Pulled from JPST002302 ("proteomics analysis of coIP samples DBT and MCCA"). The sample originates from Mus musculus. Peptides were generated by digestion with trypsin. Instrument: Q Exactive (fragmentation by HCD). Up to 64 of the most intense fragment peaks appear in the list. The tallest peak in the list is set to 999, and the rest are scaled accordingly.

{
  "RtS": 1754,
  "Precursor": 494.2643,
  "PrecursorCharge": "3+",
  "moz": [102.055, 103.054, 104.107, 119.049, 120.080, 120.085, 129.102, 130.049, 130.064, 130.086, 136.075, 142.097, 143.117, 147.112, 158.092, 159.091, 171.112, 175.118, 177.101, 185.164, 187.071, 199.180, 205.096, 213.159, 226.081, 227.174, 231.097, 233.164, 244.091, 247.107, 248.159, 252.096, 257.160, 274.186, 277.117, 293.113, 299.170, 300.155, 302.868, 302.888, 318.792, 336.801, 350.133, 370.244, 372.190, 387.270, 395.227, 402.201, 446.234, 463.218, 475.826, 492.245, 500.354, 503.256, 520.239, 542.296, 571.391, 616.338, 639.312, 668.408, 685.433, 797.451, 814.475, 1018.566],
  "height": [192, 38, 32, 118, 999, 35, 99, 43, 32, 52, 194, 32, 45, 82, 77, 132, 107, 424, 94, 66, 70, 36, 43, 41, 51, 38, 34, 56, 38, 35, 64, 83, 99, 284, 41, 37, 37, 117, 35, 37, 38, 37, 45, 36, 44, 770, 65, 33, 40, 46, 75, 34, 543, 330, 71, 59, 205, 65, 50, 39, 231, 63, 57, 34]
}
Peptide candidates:
1. LGEYGFQ(+0.98)NAILVR [uncertain, 50%]
2. LGEYGFQ(+0.98)NALIVR [uncertain, 50%]
Peak identities for the leading candidate: y1 175.12, y2 274.19, y3 387.27, y4 500.35, y5 571.39, y6 685.43, y7 814.48, y9 1018.57, b2 171.11, b3 300.16, b4 463.22, b5 520.24, y1-NH3 158.09, y2-NH3 257.16, y3-NH3 370.24, y6-NH3 668.41, y7-NH3 797.45, a2 143.12, a5 492.25, int GF-CO 177.10, int LV-CO 185.16, int GE 187.07, int IL-CO 199.18, int GF 205.10, int LV 213.16, int IL 227.17, int Q(+0.98)N 244.09, int FQ(+0.98) 277.12, int EY 293.11, int NAI 299.17, int GEY 350.13, immonium E 102.06, immonium F 120.08, immonium Y 136.08